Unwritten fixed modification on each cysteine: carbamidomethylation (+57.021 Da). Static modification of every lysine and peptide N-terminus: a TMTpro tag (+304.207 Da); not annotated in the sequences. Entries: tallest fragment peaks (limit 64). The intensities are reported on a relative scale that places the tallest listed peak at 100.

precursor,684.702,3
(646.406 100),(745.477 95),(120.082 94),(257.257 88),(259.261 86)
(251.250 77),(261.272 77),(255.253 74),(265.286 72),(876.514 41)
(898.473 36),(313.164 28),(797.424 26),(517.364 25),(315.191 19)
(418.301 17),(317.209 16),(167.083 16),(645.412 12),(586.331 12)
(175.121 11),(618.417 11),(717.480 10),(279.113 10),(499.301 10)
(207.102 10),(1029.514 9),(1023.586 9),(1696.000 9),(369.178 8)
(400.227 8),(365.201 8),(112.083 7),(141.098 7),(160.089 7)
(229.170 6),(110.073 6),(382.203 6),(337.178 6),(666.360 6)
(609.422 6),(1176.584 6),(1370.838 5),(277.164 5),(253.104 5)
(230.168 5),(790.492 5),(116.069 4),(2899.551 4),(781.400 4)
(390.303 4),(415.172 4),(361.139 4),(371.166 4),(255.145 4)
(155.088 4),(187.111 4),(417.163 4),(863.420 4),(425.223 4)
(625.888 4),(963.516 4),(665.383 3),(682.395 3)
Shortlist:
#1 LVEVMFMTNPSVQPR, secure, 99%
Elemental formula: C85[13C]7H151N21[15N]2O25S2
Theoretical neutral mass: 2051.0868 Da
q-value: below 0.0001
Precursor neutral mass: 2051.084 Da
Fragment assignments: 175.121 [y1] | 400.227 [y3] | 499.301 [y4] | 586.331 [y5] | 797.424 [y7] | 898.473 [y8] | 1029.514 [y9] | 1176.584 [y10] | 418.301 [b1] | 517.364 [b2] | 646.406 [b3] | 745.477 [b4] | 876.514 [b5] | 1023.586 [b6] | 255.145 [y2-NH3] | 665.383 [y6-H2O] | 666.360 [y6-NH3] | 390.303 [a1] | 618.417 [a3] | 717.480 [a4] | 120.082 [imm. F]

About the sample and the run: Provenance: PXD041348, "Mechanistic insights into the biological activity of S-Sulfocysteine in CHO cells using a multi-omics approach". Sample species: Cricetulus griseus. The sample: run type: fraction series; strain: CHO-K1 GS; material: cells; extract: tryptic peptides, high pH reversed-phase fraction; fraction: fraction 4. Cleavage enzyme: trypsin. The instrument was timsTOF Pro.